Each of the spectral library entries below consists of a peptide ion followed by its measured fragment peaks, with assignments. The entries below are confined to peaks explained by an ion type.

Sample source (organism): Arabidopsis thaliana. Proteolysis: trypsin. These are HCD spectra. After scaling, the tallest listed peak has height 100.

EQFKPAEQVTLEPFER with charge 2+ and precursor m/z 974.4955
mz 175.118 abund 5 y1
mz 240.097 abund 13 b2-18
mz 258.109 abund 17 b2
mz 276.171 abund 16 FK internal
mz 298.139 abund 4 PAE internal
mz 548.284 abund 16 y4
mz 677.325 abund 5 y5
mz 772.407 abund 5 y13^2+
mz 891.457 abund 9 y7
mz 965.984 abund 3 parent-17^2+
mz 990.523 abund 5 y8
mz 1118.582 abund 10 y9
mz 1247.624 abund 4 y10
mz 1248.621 abund 4 y10 13C
mz 1415.716 abund 100 y12
mz 1690.898 abund 6 y14
Confidence: 99%

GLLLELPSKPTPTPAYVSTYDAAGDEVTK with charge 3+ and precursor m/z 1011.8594
mz 171.113 abund 10 b2
mz 248.161 abund 18 y2
mz 284.197 abund 67 b3
mz 300.156 abund 15 TPT internal
mz 313.188 abund 32 PSK internal
mz 332.159 abund 20 PAY internal
mz 356.219 abund 11 LLE internal
mz 397.280 abund 20 b4
mz 476.271 abund 24 y4
mz 498.330 abund 23 a5
mz 508.312 abund 17 b5-18
mz 511.289 abund 17 PSKPT internal
mz 526.326 abund 39 b5
mz 639.410 abund 13 b6
mz 648.319 abund 45 y6
mz 719.360 abund 30 y7
mz 790.395 abund 44 y8
mz 905.419 abund 42 y9
mz 1068.484 abund 49 y10
mz 1169.537 abund 23 y11
mz 1198.091 abund 20 y23^2+
mz 1256.565 abund 100 y12
mz 1347.801 abund 19 b13
mz 1355.637 abund 21 y13
Confidence: 99%

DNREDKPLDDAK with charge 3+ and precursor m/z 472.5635
mz 129.102 abund 100 y1-18
mz 130.086 abund 24 y1-17
mz 147.112 abund 36 y1
mz 200.139 abund 10 y2-18
mz 201.123 abund 23 y2-17
mz 218.150 abund 52 y2
mz 326.171 abund 19 PLD internal
mz 329.676 abund 16 y6^2+
mz 333.177 abund 9 y3
mz 344.145 abund 12 LDD internal
mz 386.181 abund 9 b3
mz 428.205 abund 5 b7^2+
mz 441.198 abund 28 PLDD internal
mz 448.205 abund 17 y4
mz 487.225 abund 6 a4
mz 515.224 abund 34 b4
mz 542.254 abund 5 b9^2+
mz 561.288 abund 21 y5
mz 630.248 abund 59 b5
mz 658.342 abund 28 y6
mz 758.345 abund 32 b6
mz 968.474 abund 5 b8
Confidence: 99%

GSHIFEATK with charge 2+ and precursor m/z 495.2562
mz 102.055 abund 6 imm. E
mz 110.071 abund 85 imm. H
mz 117.066 abund 6 a2
mz 120.080 abund 19 imm. F
mz 129.102 abund 71 y1-18
mz 130.086 abund 61 y1-17
mz 145.061 abund 5 b2
mz 147.112 abund 61 y1
mz 173.092 abund 6 AT internal
mz 223.155 abund 34 HI-28 internal
mz 225.097 abund 12 SH internal
mz 230.149 abund 17 y2-18
mz 233.165 abund 10 IF-28 internal
mz 248.160 abund 50 y2
mz 249.124 abund 6 FE-28 internal
mz 251.150 abund 24 HI internal
mz 254.125 abund 7 a3
mz 261.159 abund 12 IF internal
mz 264.109 abund 35 b3-18
mz 277.118 abund 21 FE internal
mz 282.120 abund 100 b3
mz 301.187 abund 5 y3-18
mz 319.198 abund 36 y3
mz 338.182 abund 4 SHI internal
mz 348.156 abund 12 FEA internal
mz 367.210 abund 14 a4
mz 377.193 abund 5 b4-18
mz 390.204 abund 16 IFE internal
mz 395.204 abund 28 b4
mz 423.231 abund 13 y7^2+
mz 430.229 abund 8 y4-18
mz 448.240 abund 13 y4
mz 461.237 abund 6 IFEA internal
mz 466.746 abund 5 y8^2+
mz 514.275 abund 7 a5
mz 527.262 abund 8 HIFE internal
mz 542.272 abund 11 b5
mz 577.297 abund 8 y5-18
mz 595.309 abund 52 y5
mz 643.318 abund 4 a6
mz 671.316 abund 16 b6
mz 690.384 abund 4 y6-18
mz 708.395 abund 38 y6
Confidence: 99%

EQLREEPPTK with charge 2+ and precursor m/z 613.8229
mz 129.102 abund 19 y1-18
mz 130.086 abund 16 y1-17
mz 147.112 abund 23 y1
mz 199.108 abund 4 PT internal
mz 227.103 abund 4 EP internal
mz 240.098 abund 8 b2-18
mz 248.160 abund 6 y2
mz 258.108 abund 5 b2
mz 296.160 abund 4 PPT internal
mz 345.213 abund 15 y3
mz 415.197 abund 4 REE internal
mz 424.256 abund 10 y4-18
mz 441.718 abund 10 b7^2+
mz 442.266 abund 39 y4
mz 509.284 abund 5 b4-18
mz 527.295 abund 5 b4
mz 549.303 abund 6 y9^2+
mz 604.821 abund 12 parent-18^2+
mz 628.345 abund 6 a5
mz 638.326 abund 7 b5-18
mz 656.337 abund 13 b5
mz 757.384 abund 35 a6
mz 767.368 abund 14 b6-18
mz 785.380 abund 100 b6
mz 882.430 abund 19 b7
mz 1052.544 abund 13 a9
mz 1062.520 abund 9 b9-18
mz 1080.544 abund 10 b9
Confidence: 99%